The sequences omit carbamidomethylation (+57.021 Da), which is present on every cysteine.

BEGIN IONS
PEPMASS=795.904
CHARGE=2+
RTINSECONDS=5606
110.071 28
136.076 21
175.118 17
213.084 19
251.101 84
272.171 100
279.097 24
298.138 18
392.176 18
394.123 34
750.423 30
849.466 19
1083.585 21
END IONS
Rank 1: DYDLSFVLHVEPR selected as M+1
Confidence in the match: 99%
Not ruled out: none
Bond coverage: 6 of 12
Measured neutral mass: 1589.793 Da (M+1 peak)
Stretches of unproven order: D1-Y2, S5-V7, L8-E11
Annotated peaks:
110.071,imm. H
136.076,imm. Y
175.118,y1
251.101,a2
272.171,y2
279.097,b2
394.123,b3
750.423,y6
1083.585,y9

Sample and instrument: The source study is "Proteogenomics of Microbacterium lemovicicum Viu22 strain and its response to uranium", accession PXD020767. The sample was prepared from Microbacterium sp. LEw-1055. The sample: strain: Viu22. The protease here was trypsin. Mass spectrometer used: Q Exactive HF.